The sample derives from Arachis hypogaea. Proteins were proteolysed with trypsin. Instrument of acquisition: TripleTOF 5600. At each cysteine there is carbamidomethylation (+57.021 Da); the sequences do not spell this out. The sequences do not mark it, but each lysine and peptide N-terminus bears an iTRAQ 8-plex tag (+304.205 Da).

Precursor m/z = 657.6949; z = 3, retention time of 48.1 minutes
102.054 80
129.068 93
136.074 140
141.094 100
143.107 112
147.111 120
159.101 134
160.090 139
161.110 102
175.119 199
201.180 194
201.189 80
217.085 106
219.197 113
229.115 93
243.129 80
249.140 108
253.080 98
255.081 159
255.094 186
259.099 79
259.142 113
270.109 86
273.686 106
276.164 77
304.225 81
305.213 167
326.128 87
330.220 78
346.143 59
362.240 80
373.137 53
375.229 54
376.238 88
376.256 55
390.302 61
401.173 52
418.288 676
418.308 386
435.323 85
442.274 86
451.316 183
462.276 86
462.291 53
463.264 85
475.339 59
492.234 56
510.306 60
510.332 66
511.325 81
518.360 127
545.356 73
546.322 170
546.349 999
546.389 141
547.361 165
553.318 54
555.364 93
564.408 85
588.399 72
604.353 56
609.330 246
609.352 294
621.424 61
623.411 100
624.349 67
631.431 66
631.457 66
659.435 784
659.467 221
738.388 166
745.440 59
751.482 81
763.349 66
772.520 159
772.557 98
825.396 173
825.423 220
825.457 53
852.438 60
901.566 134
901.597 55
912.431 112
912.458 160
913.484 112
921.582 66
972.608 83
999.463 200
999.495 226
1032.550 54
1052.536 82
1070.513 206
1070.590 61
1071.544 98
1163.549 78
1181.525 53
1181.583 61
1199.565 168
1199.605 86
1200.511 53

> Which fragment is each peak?
immonium E (102.054); y1 (175.119); y2-NH3 (259.142); y2 (276.164); tag ion (305.213); y3 (375.229); a1 (390.302); y4 (462.276); a2 (518.360); b2 (546.349); y5 (609.330); b3 (659.435); y6 (738.388); b4 (772.520); y7 (825.423); b5 (901.566); y8 (912.431); b6 (972.608); y9 (999.463); y10 (1070.513); y11-H2O (1181.525); y11 (1199.565)

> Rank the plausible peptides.
LQLLEASSSEFSVTR, probability 99%